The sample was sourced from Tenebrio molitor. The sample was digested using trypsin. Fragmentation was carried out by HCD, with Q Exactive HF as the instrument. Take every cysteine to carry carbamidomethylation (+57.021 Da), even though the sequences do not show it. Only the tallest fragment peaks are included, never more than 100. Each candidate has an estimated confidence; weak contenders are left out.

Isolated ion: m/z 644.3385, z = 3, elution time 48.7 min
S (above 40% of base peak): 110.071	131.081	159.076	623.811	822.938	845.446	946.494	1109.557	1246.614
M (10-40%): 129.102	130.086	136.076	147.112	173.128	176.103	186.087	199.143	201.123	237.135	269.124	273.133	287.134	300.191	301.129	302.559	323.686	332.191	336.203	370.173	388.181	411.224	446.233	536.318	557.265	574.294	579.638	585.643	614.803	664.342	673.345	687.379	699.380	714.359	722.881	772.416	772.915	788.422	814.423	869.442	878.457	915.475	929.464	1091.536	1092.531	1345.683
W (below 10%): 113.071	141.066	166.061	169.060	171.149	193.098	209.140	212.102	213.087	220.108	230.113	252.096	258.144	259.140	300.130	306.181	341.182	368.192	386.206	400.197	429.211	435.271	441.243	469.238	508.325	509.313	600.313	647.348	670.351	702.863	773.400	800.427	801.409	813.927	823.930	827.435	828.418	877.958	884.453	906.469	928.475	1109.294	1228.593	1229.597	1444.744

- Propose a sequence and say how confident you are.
  TGQTVVVHYTGTLQNGQK 99%

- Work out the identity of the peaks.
  1109.56 y10, 946.49 y9, 159.08 b2, 110.07 H immonium, 623.81 y11++, 845.45 y8, 1246.61 y11, 131.08 a2, 822.94 y15++, 287.13 b3, 446.23 y4, 201.12 internal-TV, 301.13 internal-HY, 129.10 y1-H2O, 300.19 internal-TVV, 147.11 y1, 673.35 y12++, 136.08 Y immonium, 574.29 y5, 237.14 internal-VH, 772.92 y14++ isotope, 336.20 internal-VVH, 186.09 internal-GQ, 687.38 y6, 722.88 y13++, 614.80 y11-H2O++, 332.19 y3, 878.46 y16-NH3++, 772.42 y14++, 557.27 y5-NH3, 1345.68 y12, 370.17 b4-H2O, 788.42 y7, 915.48 y17++, 269.12 b3-H2O, 130.09 y1-NH3, 1092.53 y10-NH3, 273.13 internal-HY-CO, 199.14 internal-VV, 173.13 internal-TV-CO, 388.18 b4, 714.36 y13-NH3++, 664.34 y12-H2O++, 814.42 y15-NH3++, 929.46 y9-NH3, 1091.54 y10-H2O, 400.20 internal-VHY, 813.93 y15-H2O++, 212.10 internal-QT-H2O, 259.14 a3, 827.44 y8-H2O, 906.47 y17-H2O++, 469.24 b5-H2O, 171.15 internal-VV-CO, 230.11 internal-QT, 877.96 y16-H2O++, 258.14 y2-NH3, 141.07 b2-H2O, 435.27 internal-VVVH, 1229.60 y11-NH3, 300.13 internal-QNG, 928.48 y9-H2O, 429.21 y4-NH3, 670.35 y6-NH3, 828.42 y8-NH3, 1444.74 y13, 209.14 internal-VH-CO, 386.21 y7-NH3++

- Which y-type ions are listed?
  y1, y3, y4, y5, y6, y7, y8, y9, y10, y11, y12, y13, y14, y15 and y17.